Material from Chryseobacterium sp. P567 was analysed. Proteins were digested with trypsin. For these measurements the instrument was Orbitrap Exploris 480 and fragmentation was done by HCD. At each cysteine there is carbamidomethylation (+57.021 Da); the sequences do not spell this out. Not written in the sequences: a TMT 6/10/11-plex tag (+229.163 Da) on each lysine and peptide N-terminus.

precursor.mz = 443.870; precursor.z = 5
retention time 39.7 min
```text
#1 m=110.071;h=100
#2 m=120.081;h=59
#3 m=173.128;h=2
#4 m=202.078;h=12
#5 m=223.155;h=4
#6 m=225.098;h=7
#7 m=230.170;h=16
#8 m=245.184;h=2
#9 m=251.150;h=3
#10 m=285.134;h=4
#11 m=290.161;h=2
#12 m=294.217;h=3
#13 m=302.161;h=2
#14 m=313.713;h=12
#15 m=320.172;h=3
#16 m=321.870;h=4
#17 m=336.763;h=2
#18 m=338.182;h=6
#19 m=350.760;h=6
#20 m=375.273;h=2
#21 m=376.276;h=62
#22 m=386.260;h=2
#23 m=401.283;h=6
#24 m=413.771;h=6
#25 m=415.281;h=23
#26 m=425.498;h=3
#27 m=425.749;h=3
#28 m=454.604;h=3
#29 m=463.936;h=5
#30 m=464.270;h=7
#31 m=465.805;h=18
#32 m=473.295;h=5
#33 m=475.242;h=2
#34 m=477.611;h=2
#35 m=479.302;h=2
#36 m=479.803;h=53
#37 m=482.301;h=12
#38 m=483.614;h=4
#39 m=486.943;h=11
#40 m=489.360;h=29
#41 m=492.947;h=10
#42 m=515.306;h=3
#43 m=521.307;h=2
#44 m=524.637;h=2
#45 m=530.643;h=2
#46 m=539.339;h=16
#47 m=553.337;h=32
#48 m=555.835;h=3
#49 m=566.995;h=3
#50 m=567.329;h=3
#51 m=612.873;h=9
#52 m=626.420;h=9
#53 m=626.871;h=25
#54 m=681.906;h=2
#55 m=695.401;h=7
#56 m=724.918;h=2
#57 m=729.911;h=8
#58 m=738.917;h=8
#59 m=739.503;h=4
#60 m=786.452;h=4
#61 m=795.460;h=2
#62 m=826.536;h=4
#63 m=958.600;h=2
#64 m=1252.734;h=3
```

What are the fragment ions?
110.071 = immonium H | 120.081 = immonium F | 223.155 = internal-LH-CO | 225.098 = internal-HS | 230.170 = cleaved tag | 245.184 = y2++ | 251.150 = internal-LH | 285.134 = internal-FH | 294.217 = b1++ | 313.713 = y3++ | 320.172 = internal-HSL-H2O | 321.870 = y6+++ | 338.182 = internal-HSL | 350.760 = b2++ | 376.276 = y1+ | 413.771 = y5++ | 415.281 = b3++ | 463.936 = b7+++ | 464.270 = b7+++ 13C | 473.295 = y6-H2O++ | 475.242 = internal-HSLH | 479.803 = b4++ | 482.301 = y6++ | 489.360 = y2+ | 492.947 = b8+++ | 530.643 = b9+++ | 553.337 = b5++ | 555.835 = y7++ | 626.420 = y3+ | 626.871 = b6++ | 695.401 = b7++ | 729.911 = b8-H2O++ | 738.917 = b8++ | 739.503 = y4+ | 786.452 = b9-H2O++ | 795.460 = b9++ | 826.536 = y5+ | 958.600 = b4+ | 1252.734 = b6+

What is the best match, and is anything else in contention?
KLEEFFHSLHIK
Posterior probability: 0.99
Alternatives: none in contention

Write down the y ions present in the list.
y1, y2, y3, y4, y5, y6 and y7.

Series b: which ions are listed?
b1, b2, b3, b4, b5, b6, b7, b8 and b9.

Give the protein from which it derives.
Iron-containing alcohol dehydrogenase (EU348_09480, A0A411DM07, Chryseobacterium indologenes), residues 328 to 339; the same sequence is also encoded elsewhere (other genes: 2).